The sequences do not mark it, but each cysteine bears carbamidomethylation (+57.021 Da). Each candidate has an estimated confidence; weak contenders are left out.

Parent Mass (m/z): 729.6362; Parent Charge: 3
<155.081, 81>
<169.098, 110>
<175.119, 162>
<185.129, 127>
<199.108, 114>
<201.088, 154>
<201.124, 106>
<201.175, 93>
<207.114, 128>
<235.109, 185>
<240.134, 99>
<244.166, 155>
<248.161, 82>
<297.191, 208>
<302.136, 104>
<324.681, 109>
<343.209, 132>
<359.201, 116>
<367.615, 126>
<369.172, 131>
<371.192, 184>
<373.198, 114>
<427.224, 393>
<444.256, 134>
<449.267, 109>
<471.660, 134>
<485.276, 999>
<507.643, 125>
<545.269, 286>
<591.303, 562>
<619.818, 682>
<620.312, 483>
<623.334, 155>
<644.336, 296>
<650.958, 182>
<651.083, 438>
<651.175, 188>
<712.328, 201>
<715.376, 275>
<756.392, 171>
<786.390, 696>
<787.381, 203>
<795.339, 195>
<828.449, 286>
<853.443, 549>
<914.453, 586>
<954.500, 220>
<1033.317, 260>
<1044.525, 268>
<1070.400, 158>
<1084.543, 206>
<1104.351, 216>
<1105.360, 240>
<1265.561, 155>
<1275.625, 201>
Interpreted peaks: 485.276 = y5, 756.392 = y8 +AAE, 853.443 = y9 +P, 427.224 = y9^2, 954.500 = y10 +T, 1033.317 = b8, 1104.351 = b9 +A, 371.192 = y4-17, 240.134 = internal PAA, 302.136 = internal AET, 1105.360 = b9 13C
Hits:
- (ac)-MDSHCECAAETPAAEPPSGK (confidence 0.90)
Chemical formula: C87H135N25O35S3
Theoretical neutral mass: 2185.8715 Da
Mass error: +7.0 ppm
Bonds covered: 6 of 19
Taxon: Mus musculus

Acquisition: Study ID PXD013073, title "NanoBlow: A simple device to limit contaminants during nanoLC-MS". Derived from Mus musculus. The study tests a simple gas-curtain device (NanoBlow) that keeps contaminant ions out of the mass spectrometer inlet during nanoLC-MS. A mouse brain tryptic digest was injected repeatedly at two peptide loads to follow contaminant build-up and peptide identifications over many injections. The sample: material: brain tryptic digest; dose: 100 ng peptide injected. Digested with trypsin. Acquired on Q Exactive with HCD.